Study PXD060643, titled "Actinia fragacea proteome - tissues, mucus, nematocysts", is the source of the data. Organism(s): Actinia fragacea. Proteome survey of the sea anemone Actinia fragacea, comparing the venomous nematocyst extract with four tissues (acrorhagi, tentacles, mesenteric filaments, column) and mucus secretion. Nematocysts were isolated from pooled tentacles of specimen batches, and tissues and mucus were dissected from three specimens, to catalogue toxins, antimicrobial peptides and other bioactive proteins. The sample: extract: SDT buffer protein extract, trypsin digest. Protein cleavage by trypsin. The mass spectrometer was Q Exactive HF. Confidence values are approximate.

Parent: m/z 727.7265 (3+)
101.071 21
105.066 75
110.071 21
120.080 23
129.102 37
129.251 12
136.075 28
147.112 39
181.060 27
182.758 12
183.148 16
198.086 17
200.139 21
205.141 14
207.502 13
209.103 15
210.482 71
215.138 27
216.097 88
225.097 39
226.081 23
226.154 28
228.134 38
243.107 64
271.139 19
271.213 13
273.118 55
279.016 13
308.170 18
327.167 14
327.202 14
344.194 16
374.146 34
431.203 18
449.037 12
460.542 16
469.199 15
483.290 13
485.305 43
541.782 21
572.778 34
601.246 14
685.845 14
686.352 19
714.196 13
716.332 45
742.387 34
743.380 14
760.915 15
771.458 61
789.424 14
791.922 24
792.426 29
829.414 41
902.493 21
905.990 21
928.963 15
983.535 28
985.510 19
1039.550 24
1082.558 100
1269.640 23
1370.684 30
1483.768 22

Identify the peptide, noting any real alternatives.
SQGVNLVLTTEHMPTIEAIK [very high, 99%]

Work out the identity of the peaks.
147.11 = y1, 771.46 = y7, 902.49 = y8, 1039.55 = y9, 1269.64 = y11, 1370.68 = y12, 685.85 = y12^2+, 1483.77 = y13, 742.39 = y13^2+, 791.92 = y14^2+, 983.54 = y18^2+, 216.10 = b2, 273.12 = b3, 129.10 = y1-18, 198.09 = b2-18, 469.20 = b5-17, 271.14 = internal GVN, 327.20 = internal VNL, 101.07 = imm(Q), 110.07 = imm(H), 686.35 = y12^2+ iso1, 792.43 = y14^2+ iso1

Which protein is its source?
Protein PRRC1-like (LOC116297465, A0A6P8HYT2, Actinia tenebrosa), residues 185 to 204.

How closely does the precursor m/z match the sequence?
Error +3.0 ppm vs. calculated m/z 727.7243.

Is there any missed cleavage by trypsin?
No missed sites.

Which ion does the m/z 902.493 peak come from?
m/z 902.493 is y8: the last 8 residues (MPTIEAIK), charge 1+.